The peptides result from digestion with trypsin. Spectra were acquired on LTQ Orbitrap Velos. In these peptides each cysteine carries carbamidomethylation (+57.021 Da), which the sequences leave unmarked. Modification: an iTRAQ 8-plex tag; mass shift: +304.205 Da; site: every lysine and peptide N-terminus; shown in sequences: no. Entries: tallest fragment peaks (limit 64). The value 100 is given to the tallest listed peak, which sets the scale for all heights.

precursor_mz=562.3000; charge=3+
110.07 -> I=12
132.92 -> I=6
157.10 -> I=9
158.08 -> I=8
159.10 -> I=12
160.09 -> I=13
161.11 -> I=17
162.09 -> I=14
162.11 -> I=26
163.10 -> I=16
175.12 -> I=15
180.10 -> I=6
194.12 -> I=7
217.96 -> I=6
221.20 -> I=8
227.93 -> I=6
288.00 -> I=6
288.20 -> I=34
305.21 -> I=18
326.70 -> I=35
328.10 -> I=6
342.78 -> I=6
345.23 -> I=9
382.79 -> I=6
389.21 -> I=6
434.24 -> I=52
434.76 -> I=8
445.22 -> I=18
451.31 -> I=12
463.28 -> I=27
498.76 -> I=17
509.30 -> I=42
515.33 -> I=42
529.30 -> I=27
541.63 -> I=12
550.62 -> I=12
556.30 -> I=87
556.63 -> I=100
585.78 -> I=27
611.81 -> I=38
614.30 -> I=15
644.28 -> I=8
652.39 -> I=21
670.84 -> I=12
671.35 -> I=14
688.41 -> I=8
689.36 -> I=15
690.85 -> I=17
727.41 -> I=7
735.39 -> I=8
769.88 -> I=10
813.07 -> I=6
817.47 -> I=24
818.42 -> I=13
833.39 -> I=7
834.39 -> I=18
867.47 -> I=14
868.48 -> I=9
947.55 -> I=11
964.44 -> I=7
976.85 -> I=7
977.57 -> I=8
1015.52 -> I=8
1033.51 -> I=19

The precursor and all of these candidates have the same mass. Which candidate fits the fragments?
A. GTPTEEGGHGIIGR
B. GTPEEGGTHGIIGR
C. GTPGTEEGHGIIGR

(B)

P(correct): 0.99
What each peak is: H immonium = 110.07 | y1+ = 175.12 | whole tag = 305.21 | y6++ = 326.70 | y3+ = 345.23 | y9++ = 434.24 | b2+ = 463.28 | y10++ = 498.76 | y5+ = 515.33 | parent-H2O+++ = 556.30 | parent-NH3+++ = 556.63 | b9++ = 585.78 | y12++ = 611.81 | b10++ = 614.30 | y6+ = 652.39 | b11++ = 670.84 | b4+ = 689.36 | b5+ = 818.42 | y9+ = 867.47 | b8+ = 1033.51